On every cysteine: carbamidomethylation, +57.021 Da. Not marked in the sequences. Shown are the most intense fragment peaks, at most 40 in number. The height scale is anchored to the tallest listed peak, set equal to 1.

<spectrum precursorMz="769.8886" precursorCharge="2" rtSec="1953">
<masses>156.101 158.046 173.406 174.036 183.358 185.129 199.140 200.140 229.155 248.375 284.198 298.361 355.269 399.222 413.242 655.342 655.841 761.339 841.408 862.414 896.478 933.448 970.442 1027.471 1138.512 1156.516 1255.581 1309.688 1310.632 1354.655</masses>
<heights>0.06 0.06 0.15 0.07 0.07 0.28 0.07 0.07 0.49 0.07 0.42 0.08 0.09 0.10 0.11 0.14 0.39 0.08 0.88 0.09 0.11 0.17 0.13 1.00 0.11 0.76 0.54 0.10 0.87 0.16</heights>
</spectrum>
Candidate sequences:
1) IAVVEGEPDRDEPI | very strong
PTMs: none; Molecular formula: C66H107N17O25; Mass error: +0.2 ppm; Bond coverage: 7 of 13; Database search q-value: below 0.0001; Cleavage: one end was not made by the enzyme; Residues the ladder does not order: I1-A2, P8-E12, P13-I14
Fragment ions: b2 185.129; y2 229.155; b3 284.198; int. AVVE 399.222; y7 841.408; y8 970.442; y9 1027.471; y10-H2O 1138.512; y10 1156.516; y11 1255.581; b12 1310.632; y12 1354.655

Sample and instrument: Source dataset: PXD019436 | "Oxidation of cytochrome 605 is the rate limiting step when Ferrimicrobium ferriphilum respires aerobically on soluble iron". Material from Ferrimicrobium acidiphilum DSM 19497 was analysed. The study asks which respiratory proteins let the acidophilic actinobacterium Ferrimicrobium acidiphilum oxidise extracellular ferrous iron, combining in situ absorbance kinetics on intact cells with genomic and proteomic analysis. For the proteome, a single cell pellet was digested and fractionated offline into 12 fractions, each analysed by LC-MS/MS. Conditions of this sample: strain: DSM 19497; material: cells. Enzyme: trypsin. MS instrument: Orbitrap Fusion | fragmentation: HCD.